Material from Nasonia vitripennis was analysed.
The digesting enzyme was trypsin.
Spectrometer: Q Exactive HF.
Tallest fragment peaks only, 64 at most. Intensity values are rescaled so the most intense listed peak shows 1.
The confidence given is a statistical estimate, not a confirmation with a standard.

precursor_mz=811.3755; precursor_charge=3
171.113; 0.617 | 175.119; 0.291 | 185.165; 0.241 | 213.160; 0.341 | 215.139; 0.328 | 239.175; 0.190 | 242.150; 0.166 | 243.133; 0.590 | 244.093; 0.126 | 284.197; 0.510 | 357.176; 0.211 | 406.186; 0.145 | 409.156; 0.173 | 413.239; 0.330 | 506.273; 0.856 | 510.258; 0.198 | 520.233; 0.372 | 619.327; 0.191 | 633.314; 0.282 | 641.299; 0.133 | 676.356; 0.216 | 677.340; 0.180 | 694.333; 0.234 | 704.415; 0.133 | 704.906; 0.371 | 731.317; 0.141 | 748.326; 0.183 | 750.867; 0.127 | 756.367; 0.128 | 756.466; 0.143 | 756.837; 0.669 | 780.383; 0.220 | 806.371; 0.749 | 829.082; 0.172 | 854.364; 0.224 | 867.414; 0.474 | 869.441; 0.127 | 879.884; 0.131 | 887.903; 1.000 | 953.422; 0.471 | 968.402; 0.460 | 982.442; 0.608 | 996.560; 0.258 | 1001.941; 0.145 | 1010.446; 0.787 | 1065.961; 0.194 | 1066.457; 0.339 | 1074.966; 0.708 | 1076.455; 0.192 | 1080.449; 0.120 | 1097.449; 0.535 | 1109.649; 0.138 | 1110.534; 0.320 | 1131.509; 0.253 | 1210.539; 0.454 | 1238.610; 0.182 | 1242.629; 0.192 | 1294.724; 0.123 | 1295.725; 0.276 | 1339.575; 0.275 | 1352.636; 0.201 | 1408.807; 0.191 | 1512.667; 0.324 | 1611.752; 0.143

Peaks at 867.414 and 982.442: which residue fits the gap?
Here the gap is 115.028, a match for aspartate (D) with its residue mass of 115.027.

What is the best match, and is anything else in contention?
GLLENMYVC(+57.02)NQKDSFLNC(+57.02)AR
Certainty: secure
Also possible: none close

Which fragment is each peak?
{"175.12": "y1 +R", "406.19": "y3 +C(+57.02)A", "520.23": "y4 +N", "633.31": "y5 +L", "780.38": "y6 +F", "867.41": "y7 +S", "982.44": "y8 +D", "1110.53": "y9 +K", "1352.64": "y11 +NQ", "1512.67": "y12 +C(+57.02)", "756.84": "y12^2", "806.37": "y13^2 +V", "887.90": "y14^2 +Y", "953.42": "y15^2 +M", "1010.45": "y16^2 +N", "1074.97": "y17^2 +E", "1131.51": "y18^2 +L", "171.11": "b2 +GL", "284.20": "b3 +L", "413.24": "b4 +E", "748.33": "y12-17^2", "1001.94": "y16-17^2", "1065.96": "y17-18^2", "1066.46": "y17-17^2", "510.26": "b5-17", "641.30": "b6-17", "215.14": "int(LE-28)", "243.13": "int(LE)", "244.09": "int(EN)", "357.18": "int(LEN)", "409.16": "int(NMY)"}

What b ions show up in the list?
b2, b3 and b4.

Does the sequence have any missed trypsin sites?
Count: 1. Location: after K12.

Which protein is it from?
Uncharacterized protein (A0A7M7Q3P4), residues 1174 to 1193.